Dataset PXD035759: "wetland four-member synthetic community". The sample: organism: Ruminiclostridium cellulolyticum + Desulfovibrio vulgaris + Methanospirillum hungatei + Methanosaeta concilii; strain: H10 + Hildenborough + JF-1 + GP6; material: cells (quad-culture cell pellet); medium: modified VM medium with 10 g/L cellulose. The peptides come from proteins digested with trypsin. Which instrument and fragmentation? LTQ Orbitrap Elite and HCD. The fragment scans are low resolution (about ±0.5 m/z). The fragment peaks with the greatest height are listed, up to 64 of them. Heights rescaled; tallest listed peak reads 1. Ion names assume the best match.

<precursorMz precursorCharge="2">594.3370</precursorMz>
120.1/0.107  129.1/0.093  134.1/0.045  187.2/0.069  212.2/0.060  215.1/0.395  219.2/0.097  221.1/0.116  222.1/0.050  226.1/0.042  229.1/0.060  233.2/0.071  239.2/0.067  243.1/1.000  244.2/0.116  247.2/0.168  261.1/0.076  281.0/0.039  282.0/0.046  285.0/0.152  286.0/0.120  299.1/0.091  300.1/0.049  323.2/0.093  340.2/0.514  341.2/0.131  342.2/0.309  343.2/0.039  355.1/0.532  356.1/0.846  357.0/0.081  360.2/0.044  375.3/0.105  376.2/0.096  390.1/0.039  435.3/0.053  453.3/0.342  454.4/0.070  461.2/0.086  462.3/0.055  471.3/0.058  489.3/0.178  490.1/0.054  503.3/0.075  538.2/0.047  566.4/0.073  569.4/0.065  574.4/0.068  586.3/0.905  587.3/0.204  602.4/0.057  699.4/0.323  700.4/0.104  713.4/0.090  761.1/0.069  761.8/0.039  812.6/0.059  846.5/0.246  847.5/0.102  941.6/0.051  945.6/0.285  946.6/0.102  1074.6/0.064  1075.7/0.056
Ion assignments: [(134.1, "y1"), (247.2, "y2"), (375.3, "y3"), (586.3, "y5"), (699.4, "y6"), (846.5, "y7"), (945.6, "y8"), (1074.6, "y9"), (243.1, "b2"), (342.2, "b3"), (602.4, "b5"), (941.6, "b8"), (229.1, "y2-H2O"), (569.4, "y5-NH3"), (226.1, "b2-NH3"), (215.1, "a2"), (461.2, "a4"), (574.4, "a5"), (489.3, "y4 or b4"), (120.1, "immonium F"), (587.3, "y5 M+1"), (700.4, "y6 M+1"), (847.5, "y7 M+1"), (946.6, "y8 M+1")]
Shortlist:
* IEVFLPNKID	99%
Mods: none; Molecular formula: C56H90N12O16; Precursor error: -0.3 ppm; Share of listed intensity explained: 51%; Bonds covered: 8 of 9; From protein: Peptidase S1 and S6 chymotrypsin/Hap (Ccel_1890, B8I395); Protein positions: 274-283; Protein's organism: Ruminiclostridium cellulolyticum; Measured neutral mass: 1186.659 Da